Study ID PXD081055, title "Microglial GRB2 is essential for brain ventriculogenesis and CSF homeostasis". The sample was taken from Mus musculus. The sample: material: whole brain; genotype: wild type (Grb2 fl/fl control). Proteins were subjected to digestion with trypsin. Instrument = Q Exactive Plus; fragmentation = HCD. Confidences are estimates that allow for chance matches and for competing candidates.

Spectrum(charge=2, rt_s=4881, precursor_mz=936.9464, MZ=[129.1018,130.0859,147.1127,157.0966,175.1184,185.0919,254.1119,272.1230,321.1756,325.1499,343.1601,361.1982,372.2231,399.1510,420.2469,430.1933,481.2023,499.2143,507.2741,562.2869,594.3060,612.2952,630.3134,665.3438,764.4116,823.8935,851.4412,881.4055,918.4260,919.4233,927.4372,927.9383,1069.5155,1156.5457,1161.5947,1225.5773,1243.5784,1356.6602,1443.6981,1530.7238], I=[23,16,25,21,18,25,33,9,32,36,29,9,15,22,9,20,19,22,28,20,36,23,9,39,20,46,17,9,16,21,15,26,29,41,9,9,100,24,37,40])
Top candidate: SPSASSLSSMSSVASSVSSK
Conf.: 0.99
Runners-up: -
Molecular formula: C74H129N21O33S | Calculated monoisotopic mass: 1871.8782 Da | Matched intensity: 78% | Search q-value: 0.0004 | Protein: CAP-Gly domain-containing linker protein 1 (Clip1, Q922J3) | Taxon: Mus musculus | Observed mass: 1871.878 Da | Residues the ladder does not order: S1-P2, M10-S11
Fragment annotation: y1-H2O (129.1018) | y1-NH3 (130.0859) | y1 (147.1127) | a2 (157.0966) | b2 (185.0919) | b3-H2O (254.1119) | b3 (272.1230) | y3 (321.1756) | b4-H2O (325.1499) | b4 (343.1601) | y4 (420.2469) | b5 (430.1933) | b6-H2O (499.2143) | y5 (507.2741) | y6 (594.3060) | b7-H2O (612.2952) | b7 (630.3134) | y7 (665.3438) | y8 (764.4116) | y9 (851.4412) | precursor-H2O^2+ (927.9383) | y11 (1069.5155) | y12 (1156.5457) | y13-H2O (1225.5773) | y13 (1243.5784) | y14 (1356.6602) | y15 (1443.6981) | y16 (1530.7238)